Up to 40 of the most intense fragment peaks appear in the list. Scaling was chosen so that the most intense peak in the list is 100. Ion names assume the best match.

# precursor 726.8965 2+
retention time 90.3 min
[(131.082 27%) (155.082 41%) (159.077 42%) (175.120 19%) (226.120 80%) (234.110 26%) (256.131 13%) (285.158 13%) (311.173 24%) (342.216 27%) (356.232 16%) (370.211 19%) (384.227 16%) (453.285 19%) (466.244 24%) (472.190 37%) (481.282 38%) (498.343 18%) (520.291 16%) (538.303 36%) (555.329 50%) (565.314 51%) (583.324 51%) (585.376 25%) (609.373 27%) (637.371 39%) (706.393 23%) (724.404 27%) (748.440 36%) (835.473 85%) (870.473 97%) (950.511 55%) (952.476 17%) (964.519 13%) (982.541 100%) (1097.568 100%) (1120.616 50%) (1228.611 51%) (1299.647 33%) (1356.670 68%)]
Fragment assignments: 234.110 is y3 +SAG, 870.473 is y11, 370.211 is b5, 583.324 is b8 +GGV, 950.511 is b13, 1120.616 is b15 +LG, 466.244 is b7-H2O, 565.314 is b8-H2O, 342.216 is a5, 555.329 is a8, 285.158 is internal GLGG, 311.173 is internal GGVP, 481.282 is internal PGVGGL
Leading candidate: AGAGLGGVPGVGGLGVSAG (prob. 0.90)
PTMs: none
Monoisotopic mass: 1451.7732 Da
Matched intensity: 34%
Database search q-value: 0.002
Measured neutral mass: 1451.778 Da
Specificity: one end was not made by the enzyme

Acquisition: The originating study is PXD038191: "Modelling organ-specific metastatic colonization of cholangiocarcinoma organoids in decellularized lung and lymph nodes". This one is from Homo sapiens. Sample details: material: decellularized lung tissue. The proteins were cleaved with trypsin. Spectra were acquired by HCD fragmentation; the instrument was Orbitrap Fusion Lumos.